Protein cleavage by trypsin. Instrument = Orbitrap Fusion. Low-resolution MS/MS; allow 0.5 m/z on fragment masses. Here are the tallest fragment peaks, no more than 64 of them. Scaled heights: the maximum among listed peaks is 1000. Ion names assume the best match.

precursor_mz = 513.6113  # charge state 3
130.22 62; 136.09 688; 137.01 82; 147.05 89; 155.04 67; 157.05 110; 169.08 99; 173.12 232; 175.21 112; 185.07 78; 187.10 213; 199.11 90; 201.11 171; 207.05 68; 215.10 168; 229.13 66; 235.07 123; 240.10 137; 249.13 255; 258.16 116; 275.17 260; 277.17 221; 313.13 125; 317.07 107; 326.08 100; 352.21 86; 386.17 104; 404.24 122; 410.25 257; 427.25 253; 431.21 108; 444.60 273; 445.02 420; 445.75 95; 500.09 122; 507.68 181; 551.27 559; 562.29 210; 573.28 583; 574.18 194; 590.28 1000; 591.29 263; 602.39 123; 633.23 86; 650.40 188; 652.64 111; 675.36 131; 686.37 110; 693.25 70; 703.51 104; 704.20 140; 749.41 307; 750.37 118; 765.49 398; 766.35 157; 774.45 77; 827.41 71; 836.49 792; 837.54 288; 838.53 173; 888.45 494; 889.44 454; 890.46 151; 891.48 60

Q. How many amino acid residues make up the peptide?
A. Residue count: 13.

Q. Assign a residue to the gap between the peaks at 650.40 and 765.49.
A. The peaks are 115.09 apart, matching aspartate (D) with residue mass 115.03.

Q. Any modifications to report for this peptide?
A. Yes. Modification list: an acetaldehyde adduct on the N-terminus.

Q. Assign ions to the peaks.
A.
y1-NH3	130.22
imm Y	136.09
y1	147.05
b1	155.04
b3^2+	157.05
y2-NH3	258.16
y2	275.17
b3	313.13
b6^2+	352.21
y3	404.24
b4	427.25
b8^2+	445.02
precursor-H2O^3+	507.68
y4	551.27
a5	562.29
b5-NH3	573.28
b5-NH3 isotope	574.18
b5	590.28
b5 isotope	591.29
y5	650.40
y12^2+	693.25
b6	703.51
y6	765.49
y6 isotope	766.35
b7	774.45
y7	836.49
y7 isotope	837.54

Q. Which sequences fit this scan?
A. [Delta:H(2)C(2)]-KGTNYLADVFEKK
Confidence: fairly high, 90%